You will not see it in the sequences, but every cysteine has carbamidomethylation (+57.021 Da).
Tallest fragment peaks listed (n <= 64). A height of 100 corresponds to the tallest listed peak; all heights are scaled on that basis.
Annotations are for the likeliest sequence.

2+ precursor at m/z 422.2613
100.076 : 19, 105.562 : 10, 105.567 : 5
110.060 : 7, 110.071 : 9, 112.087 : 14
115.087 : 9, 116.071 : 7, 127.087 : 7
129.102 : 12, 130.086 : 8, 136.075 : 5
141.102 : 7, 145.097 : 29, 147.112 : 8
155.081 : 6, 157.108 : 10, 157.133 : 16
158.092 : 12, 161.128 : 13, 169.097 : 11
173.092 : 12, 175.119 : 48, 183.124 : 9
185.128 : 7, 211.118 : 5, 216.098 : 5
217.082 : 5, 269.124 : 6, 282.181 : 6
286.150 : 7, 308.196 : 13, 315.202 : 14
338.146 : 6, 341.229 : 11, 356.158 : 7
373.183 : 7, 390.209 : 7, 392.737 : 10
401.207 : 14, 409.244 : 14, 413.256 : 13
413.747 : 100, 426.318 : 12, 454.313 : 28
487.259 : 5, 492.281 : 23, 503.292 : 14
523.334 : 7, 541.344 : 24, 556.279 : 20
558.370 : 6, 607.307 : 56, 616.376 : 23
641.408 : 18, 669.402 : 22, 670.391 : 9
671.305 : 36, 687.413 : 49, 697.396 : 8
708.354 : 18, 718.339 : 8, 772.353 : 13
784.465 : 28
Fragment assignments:
* 175.119 = y(1) +R
* 390.209 = y(3) +SQ
* 503.292 = y(4) +L
* 616.376 = y(5) +L
* 687.413 = y(6) +A
* 341.229 = b(3) +RAL
* 454.313 = b(4) +L
* 541.344 = b(5) +S
* 669.402 = b(6) +Q
* 157.108 = y(1)-H2O
* 158.092 = y(1)-NH3
* 286.150 = y(2)-NH3
* 373.183 = y(3)-NH3
* 670.391 = y(6)-NH3
* 211.118 = b(2)-NH3
* 523.334 = b(5)-H2O
* 426.318 = a(4)
* 641.408 = a(6)
* 413.256 = precursor-H2O++
* 413.747 = precursor-NH3++
* 112.087 = imm R-NH3
Match: RALLSQR [very strong]
Modified residues: none | Precursor error: -0.7 ppm | Intensity explained: 45% | Bonds covered: 6 of 6 | Species: Homo sapiens | Measured neutral mass: 842.508 Da | Residues whose order the peaks leave open: none

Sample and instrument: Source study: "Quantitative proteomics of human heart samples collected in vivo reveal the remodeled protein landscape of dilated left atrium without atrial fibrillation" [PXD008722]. Organism(s): Homo sapiens. Recorded for this sample: material: right atrium biopsy; clinical group: mitral valve regurgitation; fraction: 9. Protease used: trypsin. For these measurements the instrument was Q Exactive and fragmentation was done by HCD.